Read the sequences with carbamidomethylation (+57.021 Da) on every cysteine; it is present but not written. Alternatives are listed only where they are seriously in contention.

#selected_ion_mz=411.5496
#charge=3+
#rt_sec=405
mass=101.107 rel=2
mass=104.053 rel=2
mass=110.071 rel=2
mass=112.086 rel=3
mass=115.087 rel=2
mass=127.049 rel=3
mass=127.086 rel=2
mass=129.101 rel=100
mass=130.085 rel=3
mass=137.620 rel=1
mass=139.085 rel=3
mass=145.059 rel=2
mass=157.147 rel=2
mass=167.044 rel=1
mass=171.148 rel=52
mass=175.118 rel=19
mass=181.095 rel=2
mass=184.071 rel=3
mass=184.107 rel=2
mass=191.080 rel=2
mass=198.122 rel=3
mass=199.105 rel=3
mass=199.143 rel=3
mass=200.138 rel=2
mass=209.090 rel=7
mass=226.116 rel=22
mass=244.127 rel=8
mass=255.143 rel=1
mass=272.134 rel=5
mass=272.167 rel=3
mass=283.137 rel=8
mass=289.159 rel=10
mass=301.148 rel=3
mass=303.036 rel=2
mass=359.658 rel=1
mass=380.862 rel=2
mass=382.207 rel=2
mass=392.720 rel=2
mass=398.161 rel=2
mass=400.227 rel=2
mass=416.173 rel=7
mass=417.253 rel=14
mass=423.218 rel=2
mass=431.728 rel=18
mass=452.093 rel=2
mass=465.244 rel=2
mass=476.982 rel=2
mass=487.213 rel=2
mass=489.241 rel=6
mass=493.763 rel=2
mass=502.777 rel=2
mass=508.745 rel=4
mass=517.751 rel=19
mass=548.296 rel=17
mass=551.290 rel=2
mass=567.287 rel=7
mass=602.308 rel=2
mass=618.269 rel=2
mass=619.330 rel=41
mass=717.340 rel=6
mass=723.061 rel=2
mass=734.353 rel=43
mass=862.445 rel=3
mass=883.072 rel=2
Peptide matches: {"VVGDKDAMKNR": 0.99}
Modifications: none | Elemental formula: C50H89N17O17S | Precursor error: -5.9 ppm | Matched intensity: 58% | Bonds covered: 10 of 10 | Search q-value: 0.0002 | Organism: Streptomyces coelicolor | Measured neutral mass: 1231.627 Da
Explained peaks: y(1) +R 175.12, y(2) +N 289.16, y(3) +K 417.25, y(4) +M 548.30, y(5) +A 619.33, y(6) +D 734.35, y(7) +K 862.45, y(7)²⁺ 431.73, y(8)²⁺ +D 489.24, y(9)²⁺ +G 517.75, y(10)²⁺ +V 567.29, b(2) +VV 199.14, y(2)-NH3 272.13, y(3)-NH3 400.23, y(5)-NH3 602.31, y(7)-NH3²⁺ 423.22, y(9)-H2O²⁺ 508.75, a(2) 171.15, internal DK 244.13, internal GDK 301.15, internal GDKD 416.17, Imm-K 101.11, Imm-M 104.05, Imm-R-NH3 112.09

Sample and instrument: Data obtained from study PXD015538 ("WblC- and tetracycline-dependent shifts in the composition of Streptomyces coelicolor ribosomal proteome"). Sampled organism(s): Streptomyces coelicolor A3(2). Experimental condition: strain: A3(2); material: 70S ribosome fraction; genotype: wild type; treatment: untreated. Enzyme: trypsin. Instrument: Q Exactive; fragmentation: HCD.